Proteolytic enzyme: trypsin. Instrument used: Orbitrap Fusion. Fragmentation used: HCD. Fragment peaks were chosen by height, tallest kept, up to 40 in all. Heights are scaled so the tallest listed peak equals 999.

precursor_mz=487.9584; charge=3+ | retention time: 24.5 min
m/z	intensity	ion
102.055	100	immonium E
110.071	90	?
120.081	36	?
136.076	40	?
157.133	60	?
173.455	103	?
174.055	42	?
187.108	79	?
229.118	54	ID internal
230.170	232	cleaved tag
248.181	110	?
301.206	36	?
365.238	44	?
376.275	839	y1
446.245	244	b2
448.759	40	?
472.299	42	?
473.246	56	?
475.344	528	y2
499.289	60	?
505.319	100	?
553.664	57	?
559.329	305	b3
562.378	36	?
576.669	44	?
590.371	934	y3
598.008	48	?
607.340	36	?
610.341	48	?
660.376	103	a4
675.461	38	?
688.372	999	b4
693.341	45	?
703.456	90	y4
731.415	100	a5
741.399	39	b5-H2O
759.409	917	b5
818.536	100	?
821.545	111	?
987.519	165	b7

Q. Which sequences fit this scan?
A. (+229.16)-SELEAIDVK(+229.16) (99%)

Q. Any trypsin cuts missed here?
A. None were missed.

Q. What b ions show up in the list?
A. b2, b3, b4, b5 and b7.